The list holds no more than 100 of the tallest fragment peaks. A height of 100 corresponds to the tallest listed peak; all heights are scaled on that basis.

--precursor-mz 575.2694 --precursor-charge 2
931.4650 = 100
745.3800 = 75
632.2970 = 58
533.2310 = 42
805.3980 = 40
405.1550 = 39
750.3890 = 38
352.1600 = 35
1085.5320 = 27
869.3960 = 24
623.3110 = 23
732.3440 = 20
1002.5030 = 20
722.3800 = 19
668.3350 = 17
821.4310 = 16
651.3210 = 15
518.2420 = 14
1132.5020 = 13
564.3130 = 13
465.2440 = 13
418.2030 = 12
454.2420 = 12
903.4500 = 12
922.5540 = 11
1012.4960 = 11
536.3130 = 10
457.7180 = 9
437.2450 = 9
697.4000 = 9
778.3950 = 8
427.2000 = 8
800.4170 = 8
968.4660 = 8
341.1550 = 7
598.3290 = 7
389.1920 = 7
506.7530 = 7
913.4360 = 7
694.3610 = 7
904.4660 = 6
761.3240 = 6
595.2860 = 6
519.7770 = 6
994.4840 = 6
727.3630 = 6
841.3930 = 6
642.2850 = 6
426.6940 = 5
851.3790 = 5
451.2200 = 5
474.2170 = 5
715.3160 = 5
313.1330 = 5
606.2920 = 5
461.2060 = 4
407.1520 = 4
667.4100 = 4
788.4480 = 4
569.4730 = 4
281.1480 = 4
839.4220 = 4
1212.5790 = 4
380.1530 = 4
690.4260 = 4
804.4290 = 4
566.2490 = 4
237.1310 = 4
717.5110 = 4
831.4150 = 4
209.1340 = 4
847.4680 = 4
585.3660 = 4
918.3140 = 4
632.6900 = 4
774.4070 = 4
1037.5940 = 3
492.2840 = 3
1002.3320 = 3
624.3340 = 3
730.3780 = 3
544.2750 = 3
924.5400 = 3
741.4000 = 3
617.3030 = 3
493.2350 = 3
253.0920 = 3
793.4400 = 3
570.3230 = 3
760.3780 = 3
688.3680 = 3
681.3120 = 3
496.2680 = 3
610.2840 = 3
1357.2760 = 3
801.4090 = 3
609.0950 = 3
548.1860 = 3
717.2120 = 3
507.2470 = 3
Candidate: M[+15.9949]AWLVDHVY (99%)
Modifications: oxidation on M1; Elemental formula: C54H76N12O14S; Calculated mass: 1148.5325 Da; Mass error: -7.1 ppm; Bond coverage: 8 of 8; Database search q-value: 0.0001; Precursor neutral mass: 1148.524 Da; Order not fixed by the main ion series: none
Annotation:
- 237.1310: int. HV
- 253.0920: int. DH
- 281.1480: y2
- 341.1550: b3-CH4SO
- 352.1600: int. VDH
- 405.1550: b3
- 418.2030: y3
- 454.2420: b4-CH4SO
- 465.2440: int. LVDH
- 518.2420: b4
- 533.2310: y4
- 566.2490: precursor-H2O^2
- 617.3030: b5
- 632.2970: y5
- 668.3350: b6-CH4SO
- 727.3630: y6-H2O
- 732.3440: b6
- 745.3800: y6
- 805.3980: b7-CH4SO
- 841.3930: a7
- 851.3790: b7-H2O
- 869.3960: b7
- 904.4660: b8-CH4SO
- 913.4360: y7-H2O
- 931.4650: y7
- 968.4660: b8
- 1002.5030: y8

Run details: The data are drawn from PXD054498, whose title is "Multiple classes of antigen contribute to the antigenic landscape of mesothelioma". The sample comes from Homo sapiens. There was no protease digestion in this experiment. Instrument | Bruker Daltonics timsTOF series.